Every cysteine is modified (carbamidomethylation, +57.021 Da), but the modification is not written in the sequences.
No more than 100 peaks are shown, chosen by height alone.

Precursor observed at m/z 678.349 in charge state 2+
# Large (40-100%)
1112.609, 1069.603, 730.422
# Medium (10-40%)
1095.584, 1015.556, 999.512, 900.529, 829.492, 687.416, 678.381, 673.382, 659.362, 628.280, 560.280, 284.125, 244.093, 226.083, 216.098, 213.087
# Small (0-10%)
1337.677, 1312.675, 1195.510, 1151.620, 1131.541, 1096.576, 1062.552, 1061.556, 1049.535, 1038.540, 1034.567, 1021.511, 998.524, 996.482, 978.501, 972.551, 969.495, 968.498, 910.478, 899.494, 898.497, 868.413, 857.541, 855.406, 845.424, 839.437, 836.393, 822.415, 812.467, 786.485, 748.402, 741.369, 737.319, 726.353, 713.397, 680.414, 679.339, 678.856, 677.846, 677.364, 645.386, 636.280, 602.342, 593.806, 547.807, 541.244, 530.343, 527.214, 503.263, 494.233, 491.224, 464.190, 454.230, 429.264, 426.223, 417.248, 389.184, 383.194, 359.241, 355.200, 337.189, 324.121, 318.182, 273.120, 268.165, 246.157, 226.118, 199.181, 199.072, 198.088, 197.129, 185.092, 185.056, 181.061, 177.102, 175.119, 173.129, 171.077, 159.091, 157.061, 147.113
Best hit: NEPDAVAEK[Carbamyl]LAR - fairly high
Elemental formula: C56H94N18O21 | Share of listed intensity explained: 45% | Bonds covered: 9 of 11 | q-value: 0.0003 | Protein's organism: Enterobacter cloacae | Neutral mass: 1354.683 Da | Order not shown by the fragments: N1-E2, A7-E8
Marked peaks:
y1 175.12
int(PD-CO) 185.09
int(PD) 213.09
a2 216.10
b2-H2O 226.08
b2 244.09
y2 246.16
int(PDA) 284.13
b3-NH3 324.12
y3 359.24
int(PDAV) 383.19
int(PDAVA) 454.23
b5 527.21
y4 530.34
y10-H2O^2 547.81
y6-NH3 713.40
y6 730.42
y7-NH3 812.47
y7 829.49
y8 900.53
y9-NH3 998.52
y9 1015.56
y10-NH3 1095.58
y10 1112.61

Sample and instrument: The sample was taken from Enterobacter cloacae. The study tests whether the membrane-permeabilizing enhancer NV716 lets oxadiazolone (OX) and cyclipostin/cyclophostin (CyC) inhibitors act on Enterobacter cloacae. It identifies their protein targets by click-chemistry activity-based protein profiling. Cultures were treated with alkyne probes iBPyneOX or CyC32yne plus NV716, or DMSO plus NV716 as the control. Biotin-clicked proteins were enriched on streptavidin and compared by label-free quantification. Sample conditions: strain: ATCC 23355; material: cell lysate; extract: streptavidin enrichment of click-labelled proteins. For digestion, trypsin was used. Spectra were acquired on Q Exactive Plus. The software merged each recognised isotope cluster into one peak at charge 1.